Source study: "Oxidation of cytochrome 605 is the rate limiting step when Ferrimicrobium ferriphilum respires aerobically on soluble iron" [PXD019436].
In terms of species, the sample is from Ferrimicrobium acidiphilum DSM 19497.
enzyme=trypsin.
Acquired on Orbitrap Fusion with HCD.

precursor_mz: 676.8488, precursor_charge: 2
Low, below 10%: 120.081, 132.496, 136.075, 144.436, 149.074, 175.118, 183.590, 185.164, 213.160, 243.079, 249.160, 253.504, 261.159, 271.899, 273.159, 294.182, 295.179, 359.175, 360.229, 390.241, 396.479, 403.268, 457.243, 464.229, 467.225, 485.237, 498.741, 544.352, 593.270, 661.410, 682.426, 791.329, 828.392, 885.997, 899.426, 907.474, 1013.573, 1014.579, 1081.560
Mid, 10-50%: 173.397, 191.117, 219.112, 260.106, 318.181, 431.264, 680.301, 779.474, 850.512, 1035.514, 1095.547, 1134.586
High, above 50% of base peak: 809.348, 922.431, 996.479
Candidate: AFVLIESEMASR
Probability correct: 0.99
PTMs: none | Share of listed intensity explained: 49% | Backbone bonds with an ion: 8 of 11 | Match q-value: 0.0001 | Observed mass: 1351.683 Da
Explained peaks: y1 at 175.118; y4 at 464.229; y5 at 593.270; y6 at 680.301; y7 at 809.348; y8 at 922.431; y9 at 1035.514; y10 at 1134.586; b2 at 219.112; b3 at 318.181; b4 at 431.264; b5 at 544.352; y7-H2O at 791.329; a2 at 191.117; a4 at 403.268; internal VL-CO at 185.164; internal VL at 213.160; internal FVL at 360.229; imm. F at 120.081
Looks chimeric with: MQVPAVFDYER, 2+, precursor 677.83. Ions: b2 at 260.106; b3 at 359.175; y3 at 467.225; y6 at 828.392; y7 at 899.426; y8 at 996.479; y9 at 1095.547